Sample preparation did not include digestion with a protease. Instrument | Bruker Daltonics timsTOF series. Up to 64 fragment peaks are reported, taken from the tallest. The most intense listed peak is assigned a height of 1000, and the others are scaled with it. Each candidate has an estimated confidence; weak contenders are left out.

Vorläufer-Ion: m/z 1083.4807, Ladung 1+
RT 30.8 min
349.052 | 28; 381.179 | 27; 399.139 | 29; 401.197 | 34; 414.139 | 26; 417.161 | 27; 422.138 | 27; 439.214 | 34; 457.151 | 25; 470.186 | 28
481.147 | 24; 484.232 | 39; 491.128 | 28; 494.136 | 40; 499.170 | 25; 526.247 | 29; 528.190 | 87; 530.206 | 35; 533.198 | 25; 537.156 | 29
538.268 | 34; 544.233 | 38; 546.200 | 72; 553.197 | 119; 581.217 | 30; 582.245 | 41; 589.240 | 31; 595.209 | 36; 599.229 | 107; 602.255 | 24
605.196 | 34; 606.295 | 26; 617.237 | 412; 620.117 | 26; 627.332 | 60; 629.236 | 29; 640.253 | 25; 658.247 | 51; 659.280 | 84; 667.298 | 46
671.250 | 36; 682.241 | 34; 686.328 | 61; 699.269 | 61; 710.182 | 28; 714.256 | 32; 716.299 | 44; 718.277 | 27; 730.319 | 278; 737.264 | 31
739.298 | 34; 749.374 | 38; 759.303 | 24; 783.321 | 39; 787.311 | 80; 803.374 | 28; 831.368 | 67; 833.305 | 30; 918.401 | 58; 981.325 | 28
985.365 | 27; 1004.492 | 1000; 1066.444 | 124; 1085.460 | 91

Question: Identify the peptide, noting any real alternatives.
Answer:
1. SEAEEAITSF (99%)

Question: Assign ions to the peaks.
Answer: 417.161 = b4 | 546.200 = b5 | 617.237 = b6 | 730.319 = b7 | 831.368 = b8 | 918.401 = b9 | 528.190 = b5-18 | 599.229 = b6-18 | 589.240 = a6 | 803.374 = a8 | 1066.444 = p-17

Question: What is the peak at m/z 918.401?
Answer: Assignment for m/z 918.401: b9, i.e. the first 9 residues (SEAEEAITS), charge 1+.

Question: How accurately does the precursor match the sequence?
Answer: A theoretical m/z of 1083.4841 puts the error at -3.1 ppm.